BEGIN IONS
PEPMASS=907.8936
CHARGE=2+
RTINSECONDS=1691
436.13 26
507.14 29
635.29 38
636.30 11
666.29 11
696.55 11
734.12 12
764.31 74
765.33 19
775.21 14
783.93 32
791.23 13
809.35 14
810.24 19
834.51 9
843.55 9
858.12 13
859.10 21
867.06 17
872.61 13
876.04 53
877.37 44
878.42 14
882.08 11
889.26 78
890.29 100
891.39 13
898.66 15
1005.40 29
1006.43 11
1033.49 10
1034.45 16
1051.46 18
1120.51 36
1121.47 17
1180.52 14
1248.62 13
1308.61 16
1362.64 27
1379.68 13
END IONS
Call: FTGM[Oxidation]NQDQIEQATC[Carbamidomethyl]R
Estimated confidence: almost certain
Other candidates: nothing close
Mods: oxidation on M4 and carbamidomethylation on C14
Taxon: Chlamydomonas reinhardtii
Residues whose order the peaks leave open: G3-M4, T13-R15
Annotation:
- 436.13: y3
- 507.14: y4
- 635.29: y5
- 636.30: y5 isotope
- 764.31: y6
- 765.33: y6 isotope
- 783.93: y13++
- 810.24: b7
- 834.51: y14++
- 877.37: y7
- 878.42: y7 isotope
- 1005.40: y8
- 1006.43: y8 isotope
- 1033.49: b9-H2O
- 1034.45: b9-NH3
- 1051.46: b9
- 1120.51: y9
- 1121.47: y9 isotope
- 1180.52: b10
- 1248.62: y10
- 1308.61: b11
- 1362.64: y11
- 1379.68: b12

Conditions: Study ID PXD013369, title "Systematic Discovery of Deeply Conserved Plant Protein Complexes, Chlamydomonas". Sampled organism(s): Chlamydomonas reinhardtii. Sample conditions: run type: fraction series; material: whole cells; fraction: 50. Enzyme used for proteolysis: trypsin. Fragmentation type: CID. The fragment scans are low resolution (about ±0.5 m/z).